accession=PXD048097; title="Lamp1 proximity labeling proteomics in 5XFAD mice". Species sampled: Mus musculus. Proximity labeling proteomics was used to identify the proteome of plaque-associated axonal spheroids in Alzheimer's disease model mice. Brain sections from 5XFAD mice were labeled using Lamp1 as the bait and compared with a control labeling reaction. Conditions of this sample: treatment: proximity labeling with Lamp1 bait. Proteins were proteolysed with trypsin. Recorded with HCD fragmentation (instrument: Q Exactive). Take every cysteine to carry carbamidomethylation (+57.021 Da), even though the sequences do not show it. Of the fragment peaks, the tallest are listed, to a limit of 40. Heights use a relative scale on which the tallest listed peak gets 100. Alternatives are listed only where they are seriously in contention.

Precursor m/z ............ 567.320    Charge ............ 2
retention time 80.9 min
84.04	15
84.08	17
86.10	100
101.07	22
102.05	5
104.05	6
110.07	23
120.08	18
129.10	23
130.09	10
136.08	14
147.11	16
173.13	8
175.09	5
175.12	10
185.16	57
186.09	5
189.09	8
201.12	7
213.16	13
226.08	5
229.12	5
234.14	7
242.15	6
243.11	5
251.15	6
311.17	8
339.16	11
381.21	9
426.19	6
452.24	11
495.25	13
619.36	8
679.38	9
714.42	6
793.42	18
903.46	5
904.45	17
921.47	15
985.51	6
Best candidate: VIQNLANFSK
Confidence: confident
Other contenders: none found
Formula: C51H84N14O15 | Theoretical neutral mass: 1132.6241 Da | Explained intensity: 73% | From protein: Ras/Rap GTPase-activating protein SynGAP (Syngap1, F6SEU4) | Protein positions: 629-638
Fragment assignments: 84.04 -> immonium Q-NH3; 84.08 -> immonium K-NH3; 86.10 -> immonium L/I; 101.07 -> immonium Q; 120.08 -> immonium F; 129.10 -> y1-H2O; 130.09 -> y1-NH3; 147.11 -> y1; 185.16 -> a2; 186.09 -> int. AN; 213.16 -> b2; 234.14 -> y2; 242.15 -> int. IQ; 243.11 -> int. QN; 381.21 -> y3; 452.24 -> y8-H2O++; 495.25 -> y4; 679.38 -> y6; 793.42 -> y7; 903.46 -> y8-H2O; 904.45 -> y8-NH3; 921.47 -> y8